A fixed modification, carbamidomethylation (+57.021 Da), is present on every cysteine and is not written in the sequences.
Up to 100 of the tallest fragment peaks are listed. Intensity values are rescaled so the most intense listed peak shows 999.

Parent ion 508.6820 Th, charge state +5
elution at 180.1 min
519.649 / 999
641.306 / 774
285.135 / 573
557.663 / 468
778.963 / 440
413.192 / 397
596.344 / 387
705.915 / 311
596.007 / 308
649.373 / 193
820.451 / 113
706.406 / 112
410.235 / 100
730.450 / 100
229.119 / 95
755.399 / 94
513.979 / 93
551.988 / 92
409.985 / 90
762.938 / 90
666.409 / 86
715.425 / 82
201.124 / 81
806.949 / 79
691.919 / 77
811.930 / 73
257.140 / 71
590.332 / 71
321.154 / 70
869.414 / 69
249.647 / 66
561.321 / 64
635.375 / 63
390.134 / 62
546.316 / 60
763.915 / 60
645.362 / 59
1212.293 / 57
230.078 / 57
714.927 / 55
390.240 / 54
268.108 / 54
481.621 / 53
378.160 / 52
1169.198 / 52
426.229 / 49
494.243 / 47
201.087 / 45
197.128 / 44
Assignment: FHQLDIDNPQSIRALRDFLLK
Confidence in the match: fairly high
PTMs: none
Molecular formula: C115H183N33O32
Precursor mass error: +1.2 ppm
Intensity explained: 66%
Protein's organism: Mus musculus
Neutral mass: 2538.374 Da
Order taken from the database: F1-H2, L4-D5, S11-R16, D17-K21
Assignments: internal SI at 201.124; internal LD at 229.119; internal DN at 230.078; a2 at 257.140; b2 at 285.135; b5++ at 321.154; b3 at 413.192; y13+++ at 519.649; y14+++ at 557.663; y15+++ at 596.007; y15+++ 13C at 596.344; y5 at 635.375; b5 at 641.306; y11++ at 666.409; y12++ at 730.450; y13++ at 778.963; b7 at 869.414

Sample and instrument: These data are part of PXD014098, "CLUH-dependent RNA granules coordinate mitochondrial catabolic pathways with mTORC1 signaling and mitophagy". Sample from Mus musculus. The sample: material: primary hepatocytes; genotype: liver-specific Cluh knockout. Enzyme used for proteolysis: trypsin. Instrument used: Q Exactive. Fragmentation used: HCD.